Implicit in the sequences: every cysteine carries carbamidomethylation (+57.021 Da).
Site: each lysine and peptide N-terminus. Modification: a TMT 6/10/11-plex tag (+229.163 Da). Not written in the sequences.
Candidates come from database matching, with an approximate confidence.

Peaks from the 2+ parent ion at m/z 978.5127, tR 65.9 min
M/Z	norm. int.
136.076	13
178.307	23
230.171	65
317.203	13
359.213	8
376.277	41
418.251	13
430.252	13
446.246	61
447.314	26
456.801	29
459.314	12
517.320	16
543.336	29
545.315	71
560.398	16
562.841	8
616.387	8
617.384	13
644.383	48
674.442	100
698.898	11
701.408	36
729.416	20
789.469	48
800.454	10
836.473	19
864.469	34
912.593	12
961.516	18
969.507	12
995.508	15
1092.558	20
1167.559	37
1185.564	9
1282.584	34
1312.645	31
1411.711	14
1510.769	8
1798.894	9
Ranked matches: {"SEVVGYMGDDNLAK": "almost certain"}
Mods: only the fixed ones
Chemical formula: C79[13C]8H140N18[15N]2O28S
Backbone bonds with an ion: 12 of 13
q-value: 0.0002
Residues whose order the peaks leave open: G8-D9
Annotated peaks: y1 = 376.277, y2 = 447.314, y3 = 560.398, y4 = 674.442, y5 = 789.469, y7 = 961.516, y8 = 1092.558, y10 = 1312.645, y11 = 1411.711, y12 = 1510.769, b1 = 317.203, b2 = 446.246, b3 = 545.315, b4 = 644.383, b5 = 701.408, b6 = 864.469, b7 = 995.508, b9 = 1167.559, b10 = 1282.584, a2 = 418.251, a3 = 517.320, a4 = 616.387, a6 = 836.473, p-H2O^2 = 969.507, Imm-Y = 136.076, whole tag = 230.171

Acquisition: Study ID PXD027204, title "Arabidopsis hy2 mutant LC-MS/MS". The origin of the sample is Arabidopsis thaliana. Sample details: strain: Col-4; material: seedlings; genotype: wild type; medium: half-strength Murashige and Skoog, 1% sucrose, agar; fraction: 5. Proteolysis: trypsin. Instrument and fragmentation method: Orbitrap Fusion Lumos, HCD.